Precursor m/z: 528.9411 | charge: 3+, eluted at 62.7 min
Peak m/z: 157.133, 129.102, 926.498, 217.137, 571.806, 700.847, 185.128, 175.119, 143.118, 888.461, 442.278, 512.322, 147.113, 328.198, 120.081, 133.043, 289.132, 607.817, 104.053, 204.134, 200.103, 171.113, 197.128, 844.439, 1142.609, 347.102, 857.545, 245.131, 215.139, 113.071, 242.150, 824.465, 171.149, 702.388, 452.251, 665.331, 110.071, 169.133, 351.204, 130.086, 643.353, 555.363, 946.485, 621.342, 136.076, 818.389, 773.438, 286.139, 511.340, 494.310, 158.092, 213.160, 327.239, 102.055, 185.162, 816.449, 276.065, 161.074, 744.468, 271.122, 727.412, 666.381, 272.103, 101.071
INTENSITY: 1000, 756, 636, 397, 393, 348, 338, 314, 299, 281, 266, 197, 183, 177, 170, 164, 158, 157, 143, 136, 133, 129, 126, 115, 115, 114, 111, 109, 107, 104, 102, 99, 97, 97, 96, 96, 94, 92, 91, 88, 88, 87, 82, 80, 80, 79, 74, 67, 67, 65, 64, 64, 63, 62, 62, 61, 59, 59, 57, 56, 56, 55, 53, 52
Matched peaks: 147.113 -> y1, 204.134 -> y2, 351.204 -> y3, 452.251 -> y4, 666.381 -> y6, 926.498 -> y8, 607.817 -> y10++, 665.331 -> y11++, 700.847 -> y12++, 185.128 -> b2, 129.102 -> y1-H2O, 130.086 -> y1-NH3, 157.133 -> a2, 347.102 -> int. ADC[Carbamidomethyl], 120.081 -> imm. F, 133.043 -> imm. C(cam), 136.076 -> imm. Y
Match: ALADC[Carbamidomethyl]KPYTLTFGK
ID confidence: near certain
Precursor mass error: -0.2 ppm | Intensity explained: 44% | Bond coverage: 9 of 13 | Precursor neutral mass: 1583.801 Da
Likely co-fragmented peptide: AVDAM[Oxidation]IPIGR (2+, m/z 529.79): 171.113 -> b2, 175.119 -> y1, 286.139 -> b3, 442.278 -> y4, 555.363 -> y5, 773.438 -> y7, 888.461 -> y8

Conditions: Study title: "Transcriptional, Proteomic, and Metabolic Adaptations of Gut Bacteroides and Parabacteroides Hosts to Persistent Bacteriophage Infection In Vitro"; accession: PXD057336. The peptides come from proteins digested with trypsin. Spectra from Orbitrap Exploris 480, fragmentation method HCD.